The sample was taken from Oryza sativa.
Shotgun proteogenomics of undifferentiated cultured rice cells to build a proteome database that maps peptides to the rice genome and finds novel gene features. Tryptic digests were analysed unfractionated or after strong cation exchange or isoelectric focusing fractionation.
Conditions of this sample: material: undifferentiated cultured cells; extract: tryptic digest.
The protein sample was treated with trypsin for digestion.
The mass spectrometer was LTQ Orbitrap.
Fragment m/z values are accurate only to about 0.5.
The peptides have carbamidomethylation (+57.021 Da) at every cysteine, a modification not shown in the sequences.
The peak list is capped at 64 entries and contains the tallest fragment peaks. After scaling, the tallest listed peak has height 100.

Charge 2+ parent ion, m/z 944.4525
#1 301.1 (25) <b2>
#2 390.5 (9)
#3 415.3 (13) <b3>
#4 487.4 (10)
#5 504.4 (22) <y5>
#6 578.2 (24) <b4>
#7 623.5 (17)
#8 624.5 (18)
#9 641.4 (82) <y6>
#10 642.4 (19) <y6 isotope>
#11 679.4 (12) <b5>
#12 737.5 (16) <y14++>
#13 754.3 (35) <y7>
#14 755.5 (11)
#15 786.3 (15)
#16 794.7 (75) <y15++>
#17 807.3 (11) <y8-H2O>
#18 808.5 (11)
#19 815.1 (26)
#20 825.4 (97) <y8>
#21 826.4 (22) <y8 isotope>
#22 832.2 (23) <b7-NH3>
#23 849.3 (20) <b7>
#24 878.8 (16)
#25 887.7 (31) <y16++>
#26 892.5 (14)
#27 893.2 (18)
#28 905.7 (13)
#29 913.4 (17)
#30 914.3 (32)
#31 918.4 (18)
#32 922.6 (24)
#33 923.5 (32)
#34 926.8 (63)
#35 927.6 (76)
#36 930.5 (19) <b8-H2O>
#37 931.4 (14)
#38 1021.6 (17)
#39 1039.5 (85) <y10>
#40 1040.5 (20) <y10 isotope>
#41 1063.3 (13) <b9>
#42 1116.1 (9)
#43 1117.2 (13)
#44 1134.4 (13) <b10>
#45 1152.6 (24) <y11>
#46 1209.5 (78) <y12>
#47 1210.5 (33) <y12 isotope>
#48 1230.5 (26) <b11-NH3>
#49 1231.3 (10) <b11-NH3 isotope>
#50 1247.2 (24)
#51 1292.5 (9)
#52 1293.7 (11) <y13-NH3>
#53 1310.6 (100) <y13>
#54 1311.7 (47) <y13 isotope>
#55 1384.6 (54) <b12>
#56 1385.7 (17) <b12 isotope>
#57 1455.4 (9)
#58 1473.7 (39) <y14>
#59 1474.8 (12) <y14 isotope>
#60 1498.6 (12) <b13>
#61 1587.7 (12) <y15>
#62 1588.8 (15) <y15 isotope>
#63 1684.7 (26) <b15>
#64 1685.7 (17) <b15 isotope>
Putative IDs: {"NWNYTGLVDAIHNGEGK": "99%"}
Modifications: none | Molecular formula: C83H122N24O27 | Calculated mass: 1886.8911 Da | Mass error: -0.4 ppm | Backbone bonds with an ion: 13 of 16 | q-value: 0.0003 | Observed mass: 1886.890 Da | Stretches of unproven order: V8-D9, G14-E15, G16-K17